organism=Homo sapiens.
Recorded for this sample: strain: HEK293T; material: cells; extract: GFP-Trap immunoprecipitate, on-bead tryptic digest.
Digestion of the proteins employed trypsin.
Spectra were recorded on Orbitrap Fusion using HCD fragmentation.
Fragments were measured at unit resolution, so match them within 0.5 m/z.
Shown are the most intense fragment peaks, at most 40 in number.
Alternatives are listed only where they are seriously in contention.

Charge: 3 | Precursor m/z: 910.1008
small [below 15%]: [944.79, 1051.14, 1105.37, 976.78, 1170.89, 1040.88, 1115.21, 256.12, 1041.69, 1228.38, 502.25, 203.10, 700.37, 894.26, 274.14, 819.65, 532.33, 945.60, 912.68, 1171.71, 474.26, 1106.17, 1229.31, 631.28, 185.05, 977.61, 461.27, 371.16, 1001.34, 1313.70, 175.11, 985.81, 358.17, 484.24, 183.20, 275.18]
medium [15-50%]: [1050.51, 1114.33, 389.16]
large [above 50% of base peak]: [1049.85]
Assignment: DSADLEPITSQEEPVRYHEAWQK (99%)
Monoisotopic mass: 2727.2776 Da | Bond coverage: 9 of 22 | Taxon: Homo sapiens | Measured neutral mass: 2727.281 Da | Specificity: one end was not made by the enzyme | Order not shown by the fragments: D1-S2, P7-I8, T9-E13, P14-E19, W21-K23
Fragment assignments:
461.27	y3+ +WQK
532.33	y4+ +A
1313.70	y10+
944.79	y15++
1049.85	y17++ +PI
1114.33	y18++ +E
1170.89	y19++ +L
1228.38	y20++ +D
203.10	b2+ +DS
274.14	b3+ +A
389.16	b4+ +D
502.25	b5+ +L
631.28	b6+ +E
185.05	b2-H2O+
256.12	b3-H2O+
371.16	b4-H2O+
484.24	b5-H2O+
175.11	a2+
474.26	a5+
1040.88	y17-H2O++ or y17-NH3++
1105.37	y18-H2O++ or y18-NH3++